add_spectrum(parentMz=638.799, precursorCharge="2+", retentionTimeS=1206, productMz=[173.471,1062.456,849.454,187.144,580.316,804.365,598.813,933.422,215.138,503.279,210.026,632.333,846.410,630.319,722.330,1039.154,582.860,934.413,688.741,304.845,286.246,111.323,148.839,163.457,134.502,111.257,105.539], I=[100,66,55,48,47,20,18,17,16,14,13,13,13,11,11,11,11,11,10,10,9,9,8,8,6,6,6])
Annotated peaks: 503.28 (y5), 632.33 (y6 +E), 804.37 (y8 +GD), 933.42 (y9 +E), 1062.46 (y10 +E), 215.14 (b2 +TI), 187.14 (a2)
Shortlist:
1. TIEEGDEGLGEK | probable, 90%
Calculated mass: 1275.5830 Da
Matched intensity: 34%
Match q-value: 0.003
Observed mass: 1275.583 Da

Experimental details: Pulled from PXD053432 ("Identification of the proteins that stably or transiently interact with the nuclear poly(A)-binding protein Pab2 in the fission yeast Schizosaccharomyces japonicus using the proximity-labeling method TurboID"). The sample was prepared from Schizosaccharomyces japonicus. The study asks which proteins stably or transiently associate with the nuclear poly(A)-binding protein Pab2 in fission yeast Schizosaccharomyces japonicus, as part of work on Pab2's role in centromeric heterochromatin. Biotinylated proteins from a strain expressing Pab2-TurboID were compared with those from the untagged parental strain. Conditions of this sample: material: vegetative cells; genotype: Pab2-TurboID fusion; treatment: bait: Pab2-TurboID proximity labeling; extract: streptavidin enrichment of biotinylated proteins. The proteins had been digested by trypsin. How were the spectra acquired? On Orbitrap Fusion, using HCD.